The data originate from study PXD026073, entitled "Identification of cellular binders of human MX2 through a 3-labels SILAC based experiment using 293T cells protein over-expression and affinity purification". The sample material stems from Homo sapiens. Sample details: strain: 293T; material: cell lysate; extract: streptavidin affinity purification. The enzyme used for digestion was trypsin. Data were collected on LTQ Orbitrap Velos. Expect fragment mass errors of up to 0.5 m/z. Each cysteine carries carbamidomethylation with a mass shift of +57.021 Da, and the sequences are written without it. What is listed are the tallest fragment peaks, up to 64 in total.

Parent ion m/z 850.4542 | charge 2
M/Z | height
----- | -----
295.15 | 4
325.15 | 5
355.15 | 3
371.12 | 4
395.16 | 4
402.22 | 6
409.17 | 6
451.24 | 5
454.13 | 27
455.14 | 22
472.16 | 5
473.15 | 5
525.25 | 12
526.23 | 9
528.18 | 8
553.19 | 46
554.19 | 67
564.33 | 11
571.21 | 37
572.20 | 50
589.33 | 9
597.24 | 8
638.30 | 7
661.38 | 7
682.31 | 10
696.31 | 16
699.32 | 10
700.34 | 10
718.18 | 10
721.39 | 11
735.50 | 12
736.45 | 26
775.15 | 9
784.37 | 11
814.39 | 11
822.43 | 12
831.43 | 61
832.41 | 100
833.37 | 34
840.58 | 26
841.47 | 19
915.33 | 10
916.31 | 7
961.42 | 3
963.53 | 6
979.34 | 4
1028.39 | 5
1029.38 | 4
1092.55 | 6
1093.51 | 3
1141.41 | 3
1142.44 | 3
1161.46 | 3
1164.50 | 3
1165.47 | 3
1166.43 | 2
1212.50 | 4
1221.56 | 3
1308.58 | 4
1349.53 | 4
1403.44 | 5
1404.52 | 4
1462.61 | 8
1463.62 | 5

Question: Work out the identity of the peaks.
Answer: 589.33 [y5]; 721.39 [y6 +K(+4)]; 963.53 [y8 +EL]; 1092.55 [y9 +E]; 1221.56 [y10 +E]; 1308.58 [y11 +S]; 736.45 [y12^2 +Y]; 979.34 [b8]; 1212.50 [b10 +K(+4)T]; 1349.53 [b11 +H]; 1462.61 [b12 +I]; 961.42 [b8-H2O]; 451.24 [a4]; 1463.62 [b12 13C]

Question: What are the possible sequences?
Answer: VEYSEEELK(+4)THISK(+4), probability 99%